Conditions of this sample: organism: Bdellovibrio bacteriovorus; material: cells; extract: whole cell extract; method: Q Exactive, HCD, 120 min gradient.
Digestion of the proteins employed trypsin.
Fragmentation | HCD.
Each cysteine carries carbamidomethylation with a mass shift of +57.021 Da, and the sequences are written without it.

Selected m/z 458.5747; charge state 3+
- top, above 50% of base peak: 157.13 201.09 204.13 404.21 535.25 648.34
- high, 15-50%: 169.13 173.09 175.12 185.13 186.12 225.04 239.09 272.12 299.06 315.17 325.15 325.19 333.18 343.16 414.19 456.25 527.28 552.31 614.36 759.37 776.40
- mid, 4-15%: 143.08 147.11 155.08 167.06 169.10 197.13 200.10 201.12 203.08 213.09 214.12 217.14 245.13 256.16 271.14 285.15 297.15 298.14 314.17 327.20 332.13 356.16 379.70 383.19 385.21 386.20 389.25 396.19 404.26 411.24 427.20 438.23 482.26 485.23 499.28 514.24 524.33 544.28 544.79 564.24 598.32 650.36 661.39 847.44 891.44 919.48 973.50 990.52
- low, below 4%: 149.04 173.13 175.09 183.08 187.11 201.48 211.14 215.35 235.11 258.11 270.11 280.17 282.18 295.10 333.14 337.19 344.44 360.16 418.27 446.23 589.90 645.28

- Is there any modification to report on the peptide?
  None.

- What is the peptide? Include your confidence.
  AIAEAAAQLMAEGK
Assignment confidence: 99%

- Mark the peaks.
  a(2) 157.13
y(5) 535.25
y(4) 404.21
y(2) 204.13
int AE 201.09
y(6) 648.34
int AEA 272.12
y(3)-H2O 315.17
b(2) 185.13
int AE-CO 173.09
b(6) 527.28
int AEAA 343.16
y(3) 333.18
y(7)-NH3 759.37
y(7) 776.40
b(5) 456.25
y(2)-H2O 186.12
int AQ 200.10
y(1) 147.11
int AA 143.08
y(8) 847.44
int LM-CO 217.14
b(5)-H2O 438.23
int AAA 214.12
b(4) 385.21
b(7) 598.32
int AAQ 271.14
y(4)-H2O 386.20
b(3) 256.16
y(7)-H2O++ 379.70
a(6) 499.28
int MAE 332.13
int MA 203.08
int LM 245.13
int IAE 314.17
int AE-H2O 183.08
int AEG 258.11
int MA-CO 175.09
y(2)-NH3 187.11

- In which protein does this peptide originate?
  Pyruvate, phosphate dikinase (B9G79_12955, A0A1Z3NAB0, Bdellovibrio bacteriovorus), residues 710 to 723.

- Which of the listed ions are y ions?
  y1, y2, y3, y4, y5, y6, y7 and y8.